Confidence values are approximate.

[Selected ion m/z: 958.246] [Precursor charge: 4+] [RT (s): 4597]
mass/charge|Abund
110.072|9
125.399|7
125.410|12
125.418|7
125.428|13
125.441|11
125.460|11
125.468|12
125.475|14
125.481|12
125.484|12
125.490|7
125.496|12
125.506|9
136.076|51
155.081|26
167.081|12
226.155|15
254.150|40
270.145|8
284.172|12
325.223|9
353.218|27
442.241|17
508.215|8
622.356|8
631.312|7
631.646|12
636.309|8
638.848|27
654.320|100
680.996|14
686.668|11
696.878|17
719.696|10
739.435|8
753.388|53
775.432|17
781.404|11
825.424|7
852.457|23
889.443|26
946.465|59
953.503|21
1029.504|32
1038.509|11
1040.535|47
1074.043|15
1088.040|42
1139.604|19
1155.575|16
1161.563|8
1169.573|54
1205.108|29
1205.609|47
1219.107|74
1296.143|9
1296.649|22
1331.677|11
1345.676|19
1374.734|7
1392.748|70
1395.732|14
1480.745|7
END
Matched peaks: y2 +HK 284.172 | y4 +SA 442.241 | y6 +PD 654.320 | y7 +V 753.388 | y8 +V 852.457 | y9 +T 953.503 | y10 +S 1040.535 | y11 +V 1139.604 | y14 +PGV 1392.748 | y14++ 696.878 | b6 775.432 | b10++ 638.848 | b13++ +PGM 781.404 | b15++ +SE 889.443 | b16++ +N 946.465 | b16+++ 631.312 | b18++ +PS 1038.509 | b19++ +V 1088.040 | b20++ +Y 1169.573 | b21++ +V 1219.107 | b23++ +PG 1296.143 | b24++ +V 1345.676 | y6-H2O 636.309 | y14-H2O 1374.734 | b18-H2O++ 1029.504 | b27-NH3++ 1480.745 | int(PG) 155.081 | int(VPG) 254.150 | int(VPGV) 353.218 | int(PDSAH) 508.215 | H immonium 110.072 | Y immonium 136.076 | b16+++ iso1 631.646 | b23++ iso1 1296.649
Top candidate: IRRPHDYQPLPGMSENPSVYVPGVVSTVVPDSAHK via the M+1 peak
Reliability: 90%
Modified residues: none; Elemental formula: C170H266N48O51S; Matched intensity: 72%; Protein: Splicing factor U2AF 65 kDa subunit (U2AF2, P26368); Protein's organism: Homo sapiens; Neutral mass: 3828.955 Da (M+1 peak)

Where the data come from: The sample derives from Homo sapiens. The proteins underwent trypsin digestion. Precursor fragmentation: HCD.